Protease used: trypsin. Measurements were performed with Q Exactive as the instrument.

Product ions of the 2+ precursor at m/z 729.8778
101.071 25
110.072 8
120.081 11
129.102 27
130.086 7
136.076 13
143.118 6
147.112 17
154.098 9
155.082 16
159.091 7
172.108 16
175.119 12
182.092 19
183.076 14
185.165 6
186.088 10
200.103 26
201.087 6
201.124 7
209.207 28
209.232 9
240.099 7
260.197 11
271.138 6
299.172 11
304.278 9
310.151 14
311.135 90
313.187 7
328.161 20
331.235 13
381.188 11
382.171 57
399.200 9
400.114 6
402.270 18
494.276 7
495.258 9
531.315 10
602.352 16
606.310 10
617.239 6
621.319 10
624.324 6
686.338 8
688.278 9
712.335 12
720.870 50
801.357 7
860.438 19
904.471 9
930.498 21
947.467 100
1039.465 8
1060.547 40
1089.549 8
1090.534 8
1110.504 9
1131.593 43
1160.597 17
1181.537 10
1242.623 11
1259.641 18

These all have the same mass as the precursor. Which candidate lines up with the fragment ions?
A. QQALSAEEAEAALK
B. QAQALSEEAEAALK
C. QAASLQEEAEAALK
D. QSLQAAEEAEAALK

Option B, QAQALSEEAEAALK.

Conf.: very strong
Ions assigned:
a1 101.071
y1-H2O 129.102
y1-NH3 130.086
y1 147.112
a2 172.108
b2-H2O 182.092
b2-NH3 183.076
b2 200.103
int(EA) 201.087
int(LS) 201.124
y2 260.197
b3-H2O 310.151
b3-NH3 311.135
int(QAL) 313.187
b3 328.161
y3 331.235
b4-H2O 381.188
b4-NH3 382.171
b4 399.200
y4 402.270
b5-H2O 494.276
b5-NH3 495.258
y5 531.315
y6 602.352
y12-H2O²⁺ 621.319
parent-H2O²⁺ 720.870
y8 860.438
y9 947.467
b10-H2O 1039.465
y10 1060.547
b11-H2O 1110.504
y11 1131.593
b12-H2O 1181.537
y12-NH3 1242.623
y12 1259.641